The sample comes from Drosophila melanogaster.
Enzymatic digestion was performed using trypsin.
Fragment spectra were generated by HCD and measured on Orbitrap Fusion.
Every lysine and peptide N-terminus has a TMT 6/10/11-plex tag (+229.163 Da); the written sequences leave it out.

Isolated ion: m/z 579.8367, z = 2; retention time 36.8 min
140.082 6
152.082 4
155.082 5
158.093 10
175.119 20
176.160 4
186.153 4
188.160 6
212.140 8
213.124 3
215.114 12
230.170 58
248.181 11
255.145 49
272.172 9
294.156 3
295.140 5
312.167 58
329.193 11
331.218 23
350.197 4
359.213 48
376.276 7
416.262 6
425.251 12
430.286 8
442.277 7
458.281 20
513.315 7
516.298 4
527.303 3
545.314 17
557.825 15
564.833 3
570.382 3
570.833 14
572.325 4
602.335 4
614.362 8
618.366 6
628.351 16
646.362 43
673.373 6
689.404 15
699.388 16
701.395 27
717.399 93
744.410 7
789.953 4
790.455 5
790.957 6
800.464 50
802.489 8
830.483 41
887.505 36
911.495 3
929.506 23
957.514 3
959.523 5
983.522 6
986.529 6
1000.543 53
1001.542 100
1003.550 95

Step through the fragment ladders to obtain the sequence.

For the precursor at m/z 579.8367 in charge state 2+, the neutral mass is 1157.659 Da.

y ions read from the C-terminal end; the starting point is water plus a proton (19.018):
y1 175.119: +156.101 = R
y2 272.172: +97.053 = P
y3 329.193: +57.021 = G
y4 442.277: +113.084 = L/I
y5 513.315: +71.038 = A
y6 614.362: +101.047 = T
y7 701.395: +87.033 = S
y8 800.464: +99.069 = V
Final y -> MH+: 358.20 = E with the terminal +229.16

Start at 1.007 (a proton) and follow the b series from the N-terminus:
b1 359.213: +358.206 = E with the terminal +229.16
b2 458.281: +99.068 = V
b3 545.314: +87.033 = S
b4 646.362: +101.048 = T
b5 717.399: +71.037 = A
b6 830.483: +113.084 = L/I
b7 887.505: +57.022 = G
Mass difference, last b ion to MH+ minus H2O: 253.15 = maybe P + R; order not shown

The peptide comes out as EVSTALGPR, calculated mass 1157.661 Da. The masses do not tell L from I, so that choice is not read from the ladders.

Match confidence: 99%
Annotated peaks: b5 = 717.399; intact tag = 230.170; y3-NH3 = 312.167; y8 = 800.464; y2-NH3 = 255.145; b1 = 359.213; b4 = 646.362; b6 = 830.483; b7 = 887.505; y7 = 701.395; a1 = 331.218; y1 = 175.119; b2 = 458.281; b3 = 545.314; b5-H2O = 699.388; b4-H2O = 628.351; a5 = 689.404; precursor-H2O++ = 570.833; y4-NH3 = 425.251; y3 = 329.193; y1-NH3 = 158.093; y2 = 272.172; y6 = 614.362; a2 = 430.286; a6 = 802.489; y5 = 513.315; y4 = 442.277; a4 = 618.366; internal GP = 155.082; b3-H2O = 527.303